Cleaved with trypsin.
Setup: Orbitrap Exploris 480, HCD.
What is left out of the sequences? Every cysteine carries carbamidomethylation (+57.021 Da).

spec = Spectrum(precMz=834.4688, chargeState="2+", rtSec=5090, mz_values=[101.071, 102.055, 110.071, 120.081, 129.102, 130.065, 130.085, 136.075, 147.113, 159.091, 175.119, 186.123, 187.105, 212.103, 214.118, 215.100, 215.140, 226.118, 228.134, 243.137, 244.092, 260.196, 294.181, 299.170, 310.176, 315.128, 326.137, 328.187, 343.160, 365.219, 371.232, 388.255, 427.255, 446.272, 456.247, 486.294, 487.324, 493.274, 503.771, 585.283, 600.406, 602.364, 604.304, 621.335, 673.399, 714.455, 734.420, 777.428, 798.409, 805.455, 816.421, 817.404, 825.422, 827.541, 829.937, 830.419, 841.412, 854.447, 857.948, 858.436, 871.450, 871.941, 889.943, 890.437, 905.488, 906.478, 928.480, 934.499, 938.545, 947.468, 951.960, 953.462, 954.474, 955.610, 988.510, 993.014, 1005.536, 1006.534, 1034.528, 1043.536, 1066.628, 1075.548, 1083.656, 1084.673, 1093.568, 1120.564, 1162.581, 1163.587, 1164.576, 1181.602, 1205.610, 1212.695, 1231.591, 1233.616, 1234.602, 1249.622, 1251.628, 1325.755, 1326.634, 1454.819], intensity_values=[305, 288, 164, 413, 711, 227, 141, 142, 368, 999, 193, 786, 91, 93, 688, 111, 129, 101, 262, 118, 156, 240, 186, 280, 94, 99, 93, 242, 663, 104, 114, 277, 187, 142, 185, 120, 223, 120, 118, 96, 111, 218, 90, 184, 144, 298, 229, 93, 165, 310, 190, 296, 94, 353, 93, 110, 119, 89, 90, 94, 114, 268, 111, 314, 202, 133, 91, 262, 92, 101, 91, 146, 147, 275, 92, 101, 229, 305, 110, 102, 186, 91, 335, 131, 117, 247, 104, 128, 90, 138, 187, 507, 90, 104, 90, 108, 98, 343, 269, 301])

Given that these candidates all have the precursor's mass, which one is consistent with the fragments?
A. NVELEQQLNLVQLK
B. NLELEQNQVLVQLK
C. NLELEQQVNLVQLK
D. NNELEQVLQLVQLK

Option A. How many b and y ions match? 19 for A, 9 for B, 9 for C and 6 for D.

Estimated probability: 99%
Fragment assignments:
101.071: immonium Q
102.055: immonium E
129.102: y1-H2O
130.085: y1-NH3
147.113: y1
186.123: a2
214.118: b2
260.196: y2
326.137: b3-NH3
343.160: b3
371.232: y3-NH3
388.255: y3
456.247: b4
487.324: y4
585.283: b5
600.406: y5
714.455: y6
827.541: y7
841.412: b7
954.474: b8
955.610: y8
1066.628: y9-NH3
1083.656: y9
1163.587: b10-H2O
1164.576: b10-NH3
1181.602: b10
1212.695: y10
1325.755: y11
1454.819: y12